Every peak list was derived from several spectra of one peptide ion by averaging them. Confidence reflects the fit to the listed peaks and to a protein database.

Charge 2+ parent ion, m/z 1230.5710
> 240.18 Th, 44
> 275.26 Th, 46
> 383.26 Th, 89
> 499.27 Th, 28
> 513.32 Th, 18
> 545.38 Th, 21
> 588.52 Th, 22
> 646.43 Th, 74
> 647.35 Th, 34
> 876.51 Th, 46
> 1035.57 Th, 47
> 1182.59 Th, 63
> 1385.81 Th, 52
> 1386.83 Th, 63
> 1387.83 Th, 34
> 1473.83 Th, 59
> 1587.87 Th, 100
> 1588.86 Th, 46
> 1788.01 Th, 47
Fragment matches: 646.43: y6+ | 876.51: y8+ | 1385.81: y13+ | 1587.87: y15+ | 1788.01: y17+ | 499.27: y5-H2O+ | 240.18: b2-H2O+ | 647.35: y6+ isotope | 1588.86: y15+ isotope
Top hit: QEGISSASIN[+0.9840]SGFFASMVEAGDVR [weak]

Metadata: The specimen is from Zea mays. Fragmentation was done with HCD. Fragment m/z values are accurate only to about 0.5.